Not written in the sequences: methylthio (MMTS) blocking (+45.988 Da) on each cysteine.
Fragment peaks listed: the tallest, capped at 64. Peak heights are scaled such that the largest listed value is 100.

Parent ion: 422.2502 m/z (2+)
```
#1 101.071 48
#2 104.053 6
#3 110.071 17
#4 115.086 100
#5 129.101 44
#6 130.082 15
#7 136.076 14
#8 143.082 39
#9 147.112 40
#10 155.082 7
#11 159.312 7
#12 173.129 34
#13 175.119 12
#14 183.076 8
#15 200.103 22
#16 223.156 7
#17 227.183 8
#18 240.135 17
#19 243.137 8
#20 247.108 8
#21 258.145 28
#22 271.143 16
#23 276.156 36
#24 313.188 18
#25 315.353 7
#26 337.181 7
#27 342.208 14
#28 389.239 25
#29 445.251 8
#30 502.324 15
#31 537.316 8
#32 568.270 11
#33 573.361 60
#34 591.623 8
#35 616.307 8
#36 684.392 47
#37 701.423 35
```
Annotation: 147.11 y1 +K | 276.16 y2 +E | 389.24 y3 +I | 502.32 y4 +L | 573.36 y5 +A | 701.42 y6 +Q | 143.08 b2 +AA | 271.14 b3 +Q | 129.10 y1-H2O | 258.15 y2-H2O | 684.39 y6-NH3 | 342.21 y6-H2O(2+) | 115.09 a2 | 200.10 AQ internal | 313.19 QAL internal | 101.07 imm(Q)
What it could be: {"AAQALIEK": "very high"}
Modified residues: none; Matched intensity: 72%; Measured neutral mass: 842.486 Da

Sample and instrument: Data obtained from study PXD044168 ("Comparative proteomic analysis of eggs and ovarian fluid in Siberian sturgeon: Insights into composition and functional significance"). Species of origin: Acipenser baerii. The peptides result from digestion with trypsin. The mass spectrometer used for acquisition was Orbitrap Exploris 480.